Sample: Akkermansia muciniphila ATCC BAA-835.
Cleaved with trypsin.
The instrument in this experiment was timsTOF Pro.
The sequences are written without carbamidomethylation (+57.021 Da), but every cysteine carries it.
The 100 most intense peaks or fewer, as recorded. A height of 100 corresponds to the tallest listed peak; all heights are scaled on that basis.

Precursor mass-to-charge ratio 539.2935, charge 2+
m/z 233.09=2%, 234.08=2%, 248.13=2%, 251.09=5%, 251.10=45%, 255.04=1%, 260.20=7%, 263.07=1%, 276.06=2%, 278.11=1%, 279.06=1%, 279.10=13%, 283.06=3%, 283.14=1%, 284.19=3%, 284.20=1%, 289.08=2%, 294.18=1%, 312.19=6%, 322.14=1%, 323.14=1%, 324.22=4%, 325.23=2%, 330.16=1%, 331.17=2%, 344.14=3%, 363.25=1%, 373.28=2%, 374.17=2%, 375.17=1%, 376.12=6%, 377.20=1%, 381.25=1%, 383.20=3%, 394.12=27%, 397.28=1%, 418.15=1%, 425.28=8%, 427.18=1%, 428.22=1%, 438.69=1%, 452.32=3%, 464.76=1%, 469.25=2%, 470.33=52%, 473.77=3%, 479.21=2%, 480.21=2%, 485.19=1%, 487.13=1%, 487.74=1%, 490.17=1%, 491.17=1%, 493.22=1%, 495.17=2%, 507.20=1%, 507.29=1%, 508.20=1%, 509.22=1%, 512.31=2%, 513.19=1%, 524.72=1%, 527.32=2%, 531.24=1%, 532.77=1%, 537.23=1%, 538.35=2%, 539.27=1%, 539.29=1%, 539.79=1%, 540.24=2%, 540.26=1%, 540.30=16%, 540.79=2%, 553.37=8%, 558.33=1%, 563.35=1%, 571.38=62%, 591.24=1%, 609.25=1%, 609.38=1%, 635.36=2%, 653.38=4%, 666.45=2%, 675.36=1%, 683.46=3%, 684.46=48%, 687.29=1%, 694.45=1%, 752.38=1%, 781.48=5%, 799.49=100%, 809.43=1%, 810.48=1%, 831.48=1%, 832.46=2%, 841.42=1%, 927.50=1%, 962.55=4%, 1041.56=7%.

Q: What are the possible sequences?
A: DYDITPLLK
Posterior probability: 99%
Runners-up: none close

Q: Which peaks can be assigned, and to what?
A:
- y7, 799.49
- y5, 571.38
- y4, 470.33
- y6, 684.46
- a2, 251.10
- b3, 394.12
- b2, 279.10
- y5-H2O, 553.37
- int ITPL, 425.28
- y2, 260.20
- b3-H2O, 376.12
- int ITP, 312.19
- y7-H2O, 781.48
- y8, 962.55
- int PLL, 324.22
- y6-H2O, 666.45
- y3, 373.28
- int PLL iso1, 325.23
- a4, 479.21
- int ITP-H2O, 294.18
- b4, 507.20
- parent(2+), 539.29
- b6-H2O, 687.29

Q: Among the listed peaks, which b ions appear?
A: b2, b3 and b4.

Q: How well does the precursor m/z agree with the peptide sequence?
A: The calculated m/z is 539.2950, so the error is -2.7 ppm.

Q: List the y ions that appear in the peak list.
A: y2, y3, y4, y5, y6, y7 and y8.

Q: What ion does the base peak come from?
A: m/z 799.49 represents y7, namely the last 7 residues (DITPLLK), charge 1+.